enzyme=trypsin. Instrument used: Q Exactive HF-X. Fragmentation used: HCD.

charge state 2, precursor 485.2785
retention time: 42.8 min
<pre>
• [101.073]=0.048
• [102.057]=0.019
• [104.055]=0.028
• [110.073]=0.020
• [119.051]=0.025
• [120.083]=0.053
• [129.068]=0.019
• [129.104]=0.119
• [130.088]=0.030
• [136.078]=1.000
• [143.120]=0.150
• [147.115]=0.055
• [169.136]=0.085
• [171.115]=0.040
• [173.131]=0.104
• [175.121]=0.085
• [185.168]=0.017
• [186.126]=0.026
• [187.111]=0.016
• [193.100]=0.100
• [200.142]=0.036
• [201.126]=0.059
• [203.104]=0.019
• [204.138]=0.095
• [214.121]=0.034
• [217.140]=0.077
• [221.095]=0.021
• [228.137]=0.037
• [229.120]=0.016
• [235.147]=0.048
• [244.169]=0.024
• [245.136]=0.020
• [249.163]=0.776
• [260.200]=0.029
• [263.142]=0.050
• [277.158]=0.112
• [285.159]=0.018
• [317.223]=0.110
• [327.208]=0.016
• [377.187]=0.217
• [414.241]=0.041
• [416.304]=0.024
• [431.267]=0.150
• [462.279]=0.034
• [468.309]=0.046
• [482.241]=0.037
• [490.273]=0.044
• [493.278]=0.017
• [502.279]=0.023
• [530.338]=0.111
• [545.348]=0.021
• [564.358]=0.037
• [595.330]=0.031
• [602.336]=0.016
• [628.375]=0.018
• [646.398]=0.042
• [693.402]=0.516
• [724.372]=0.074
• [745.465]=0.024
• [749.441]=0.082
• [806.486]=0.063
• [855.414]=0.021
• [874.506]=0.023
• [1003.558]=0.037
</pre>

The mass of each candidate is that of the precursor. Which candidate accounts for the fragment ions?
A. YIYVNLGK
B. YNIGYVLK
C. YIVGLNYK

YIYVNLGK, labeled A.

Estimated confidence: firm, 99%
Assigned peaks: 147.115 [y1 +K], 204.138 [y2 +G], 317.223 [y3 +L], 431.267 [y4 +N], 530.338 [y5 +V], 693.402 [y6 +Y], 806.486 [y7 +I], 277.158 [b2 +YI], 129.104 [y1-H2O], 130.088 [y1-NH3], 186.126 [y2-H2O], 187.111 [y2-NH3], 414.241 [y4-NH3], 249.163 [a2], 143.120 [int(LG-CO)], 171.115 [int(LG)], 200.142 [int(NL-CO)], 214.121 [int(VN)], 228.137 [int(NL)], 235.147 [int(YV-CO)], 263.142 [int(YV)], 285.159 [int(NLG)], 327.208 [int(VNL)], 377.187 [int(YVN)], 490.273 [int(IYVN)], 136.078 [immonium Y]